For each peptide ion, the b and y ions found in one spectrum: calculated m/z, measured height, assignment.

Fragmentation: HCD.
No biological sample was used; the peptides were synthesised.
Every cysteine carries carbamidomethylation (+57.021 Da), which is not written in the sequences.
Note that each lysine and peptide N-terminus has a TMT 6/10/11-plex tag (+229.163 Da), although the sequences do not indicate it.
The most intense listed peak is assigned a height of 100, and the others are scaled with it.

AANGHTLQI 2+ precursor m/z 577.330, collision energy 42
{132.102, 3} <y1+>
{260.160, 4} <y2+>
{301.207, 7} <b1+>
{340.688, 61} <b5++>
{372.244, 10} <b2+>
{373.245, 1} <y3+>
{391.211, 56} <b6++>
{391.711, 16} <y7++>
{447.753, 4} <b7++>
{486.287, 27} <b3+>
{511.783, 2} <b8++>
{543.309, 100} <b4+>
{680.368, 14} <b5+>
{781.415, 6} <b6+>
{894.500, 1} <b7+>

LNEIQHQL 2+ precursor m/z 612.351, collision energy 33
{132.102, 1} <y1+>
{260.160, 14} <y2+>
{343.254, 5} <b1+>
{397.219, 28} <y3+>
{457.297, 3} <b2+>
{482.774, 49} <b6++>
{525.278, 3} <y4+>
{546.804, 73} <b7++>
{586.340, 34} <b3+>
{638.362, 2} <y5+>
{699.424, 39} <b4+>
{827.482, 100} <b5+>
{964.541, 22} <b6+>

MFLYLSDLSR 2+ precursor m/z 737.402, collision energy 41
{175.119, 63} <y1+>
{262.151, 11} <y2+>
{361.211, 62} <b1+>
{375.235, 100} <y3+>
{490.262, 8} <y4+>
{508.279, 65} <b2+>
{577.294, 10} <y5+>
{621.363, 77} <b3+>
{690.378, 10} <y6+>
{784.427, 62} <b4+>
{853.441, 18} <y7+>
{897.511, 15} <b5+>
{966.525, 16} <y8+>
{984.543, 5} <b6+>
{1099.570, 32} <b7+>
{1113.594, 22} <y9+>
{1212.654, 1} <b8+>

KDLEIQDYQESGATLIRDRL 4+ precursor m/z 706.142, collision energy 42
{132.102, 2} <y1+>
{280.169, 2} <y4++>
{288.203, 31} <y2+>
{294.218, 7} <b1++>
{336.711, 2} <y5++>
{351.731, 100} <b2++>
{393.253, 2} <y6++>
{403.230, 6} <y3+>
{408.273, 20} <b3++>
{443.777, 2} <y7++>
{472.794, 95} <b4++>
{507.806, 4} <y9++>
{529.337, 30} <b5++>
{551.322, 10} <y10++>
{587.428, 5} <b1+>
{593.366, 18} <b6++>
{615.844, 2} <y11++>
{650.879, 97} <b7++>
{679.873, 2} <y12++>
{702.455, 8} <b2+>
{732.411, 10} <b8++>
{761.405, 14} <y13++>
{796.440, 4} <b9++>
{818.918, 2} <y14++>
{845.455, 3} <b18+++>
{860.962, 2} <b10++>
{882.947, 3} <y15++>
{939.489, 2} <y16++>
{944.582, 9} <b4+>
{1004.011, 3} <y17++>
{1060.553, 2} <y18++>
{1300.751, 2} <b7+>

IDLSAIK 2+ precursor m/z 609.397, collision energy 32
{343.254, 41} <b1+>
{376.276, 52} <y1+>
{458.281, 100} <b2+>
{489.360, 22} <y2+>
{560.397, 25} <y3+>
{571.365, 27} <b3+>
{647.429, 44} <y4+>
{658.397, 26} <b4+>
{729.434, 31} <b5+>
{760.513, 69} <y5+>
{842.518, 32} <b6+>
{875.540, 67} <y6+>

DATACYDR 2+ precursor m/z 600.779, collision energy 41
{175.119, 100} <y1+>
{290.146, 6} <y2+>
{345.197, 29} <b1+>
{416.234, 15} <b2+>
{453.209, 3} <y3+>
{517.282, 30} <b3+>
{588.319, 42} <b4+>
{613.240, 3} <y4+>
{684.277, 9} <y5+>
{748.350, 30} <b5+>
{785.325, 9} <y6+>
{856.362, 52} <y7+>
{1026.440, 17} <b7+>

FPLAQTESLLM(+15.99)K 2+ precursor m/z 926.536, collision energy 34
{376.276, 41} <y1+>
{377.239, 100} <b1+>
{474.291, 5} <b2+>
{523.311, 8} <y2+>
{587.375, 15} <b3+>
{636.395, 8} <y3+>
{658.413, 14} <b4+>
{738.421, 8} <y11++>
{749.479, 4} <y4+>
{786.471, 11} <b5+>
{836.511, 8} <y5+>
{887.519, 6} <b6+>
{965.554, 4} <y6+>
{1016.561, 5} <b7+>
{1066.602, 5} <y7+>
{1103.593, 6} <b8+>
{1194.660, 2} <y8+>
{1216.677, 6} <b9+>
{1265.697, 3} <y9+>
{1329.762, 5} <b10+>
{1378.781, 1} <y10+>
{1475.834, 9} <y11+>
{1476.797, 6} <b11+>

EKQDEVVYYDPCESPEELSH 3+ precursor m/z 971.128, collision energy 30
{156.077, 24} <y1+>
{243.109, 18} <y2+>
{356.193, 6} <y3+>
{359.213, 1} <b1+>
{422.768, 1} <b3++>
{480.282, 24} <b4++>
{485.235, 4} <y4+>
{544.803, 18} <b5++>
{592.748, 12} <y10++>
{594.337, 36} <b6++>
{643.871, 59} <b7++>
{650.262, 2} <y11++>
{711.331, 13} <y6+>
{725.403, 42} <b8++>
{798.363, 9} <y7+>
{806.935, 15} <b9++>
{864.448, 100} <b10++>
{912.975, 2} <b11++>
{927.405, 4} <y8+>
{959.556, 3} <b4+>
{992.990, 3} <b12++>
{1057.511, 9} <b13++>
{1087.436, 3} <y9+>
{1088.599, 3} <b5+>
{1101.027, 13} <b14++>
{1184.489, 45} <y10+>
{1187.667, 7} <b6+>
{1214.075, 3} <b16++>
{1278.596, 6} <b17++>
{1286.736, 11} <b7+>
{1299.516, 9} <y11+>
{1335.138, 4} <b18++>
{1378.654, 6} <b19++>
{1449.799, 5} <b8+>
{1462.579, 6} <y12+>
{1612.862, 3} <b9+>
{1625.642, 4} <y13+>
{1724.711, 1} <y14+>
{1727.889, 9} <b10+>

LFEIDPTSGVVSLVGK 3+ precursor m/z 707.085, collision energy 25
{343.254, 3} <b1+>
{376.276, 32} <y1+>
{433.297, 100} <y2+>
{532.366, 79} <y3+>
{645.450, 11} <y4+>
{732.482, 36} <y5+>
{831.550, 13} <y6+>
{847.476, 29} <b5+>
{1045.577, 9} <b7+>
{1132.609, 6} <b8+>
{1189.630, 27} <b9+>
{1288.699, 14} <b10+>